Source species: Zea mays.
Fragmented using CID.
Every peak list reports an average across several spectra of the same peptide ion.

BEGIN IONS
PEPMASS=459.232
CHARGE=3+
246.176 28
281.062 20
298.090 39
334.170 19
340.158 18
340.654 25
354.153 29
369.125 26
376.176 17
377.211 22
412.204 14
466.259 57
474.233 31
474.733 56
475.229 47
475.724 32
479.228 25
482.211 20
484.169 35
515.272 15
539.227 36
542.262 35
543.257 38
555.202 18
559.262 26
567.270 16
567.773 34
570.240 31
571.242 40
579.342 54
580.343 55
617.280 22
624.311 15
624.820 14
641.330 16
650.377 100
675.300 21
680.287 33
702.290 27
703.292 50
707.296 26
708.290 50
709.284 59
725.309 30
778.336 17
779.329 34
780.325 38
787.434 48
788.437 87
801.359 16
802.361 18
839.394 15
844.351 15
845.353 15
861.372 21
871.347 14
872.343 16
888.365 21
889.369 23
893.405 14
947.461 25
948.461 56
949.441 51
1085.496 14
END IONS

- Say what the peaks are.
  - 246.176: y2
- 466.259: y4
- 579.342: y5
- 650.377: y6
- 787.434: y7
- 947.461: y8
- 474.233: y8 2+
- 567.270: y9 2+
- 334.170: LGY internal
- 369.125: C(cam)HA internal
- 482.211: C(cam)HAL internal
- 484.169: WC(cam)H internal
- 555.202: WC(cam)HA internal

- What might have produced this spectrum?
  ELWC(cam)HALGYVK, almost certain

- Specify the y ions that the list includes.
  y2, y4, y5, y6, y7, y8 and y9.

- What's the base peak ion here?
  The identity of the m/z 650.377 peak is y6: the last 6 residues (ALGYVK), charge 1+.

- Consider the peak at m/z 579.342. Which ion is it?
  The peak at m/z 579.342 belongs to y5, i.e. the last 5 residues (LGYVK), charge 1+.